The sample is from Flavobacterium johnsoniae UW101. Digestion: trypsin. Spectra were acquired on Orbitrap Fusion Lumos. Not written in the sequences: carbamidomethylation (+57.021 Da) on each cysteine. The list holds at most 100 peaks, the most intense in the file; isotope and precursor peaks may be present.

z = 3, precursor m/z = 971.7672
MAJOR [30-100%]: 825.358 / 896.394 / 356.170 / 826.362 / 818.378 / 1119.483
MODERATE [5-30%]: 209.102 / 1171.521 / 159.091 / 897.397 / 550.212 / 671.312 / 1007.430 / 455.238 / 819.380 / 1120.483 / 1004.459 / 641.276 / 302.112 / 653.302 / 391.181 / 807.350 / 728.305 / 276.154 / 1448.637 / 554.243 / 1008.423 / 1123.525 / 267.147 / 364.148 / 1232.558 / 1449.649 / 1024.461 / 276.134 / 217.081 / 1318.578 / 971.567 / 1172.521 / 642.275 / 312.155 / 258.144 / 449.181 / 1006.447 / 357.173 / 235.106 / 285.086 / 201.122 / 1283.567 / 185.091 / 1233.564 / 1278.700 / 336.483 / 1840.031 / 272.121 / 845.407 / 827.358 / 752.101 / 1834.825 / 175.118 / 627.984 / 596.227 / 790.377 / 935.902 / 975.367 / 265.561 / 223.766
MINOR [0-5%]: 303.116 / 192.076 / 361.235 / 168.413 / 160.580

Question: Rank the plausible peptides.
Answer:
- AHFVSEFWDLTDFFFQAPSSYDEK | firm

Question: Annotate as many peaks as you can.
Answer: imm. W = 159.091 | int PS = 185.091 | b2 = 209.102 | int SE = 217.081 | y2-H2O = 258.144 | int PSS = 272.121 | int FQ = 276.134 | y2 = 276.154 | int WD = 302.112 | int WD isotope = 303.116 | b3 = 356.170 | b3 isotope = 357.173 | int SEF = 364.148 | y3 = 391.181 | int FWD = 449.181 | b4 = 455.238 | int PSSYD = 550.212 | y4 = 554.243 | y5 = 641.276 | y5 isotope = 642.275 | b6-H2O = 653.302 | b6 = 671.312 | y6 = 728.305 | y7-H2O = 807.350 | b7 = 818.378 | b7 isotope = 819.380 | y7 = 825.358 | y7 isotope = 826.362 | y7 2nd isotope = 827.358 | y8 = 896.394 | y8 isotope = 897.397 | b8 = 1004.459 | y9-H2O = 1006.447 | y9-NH3 = 1007.430 | y9 = 1024.461 | b9 = 1119.483 | b9 isotope = 1120.483 | y10 = 1171.521 | y10 isotope = 1172.521 | b10 = 1232.558 | b10 isotope = 1233.564 | y11 = 1318.578 | b12 = 1448.637 | b12 isotope = 1449.649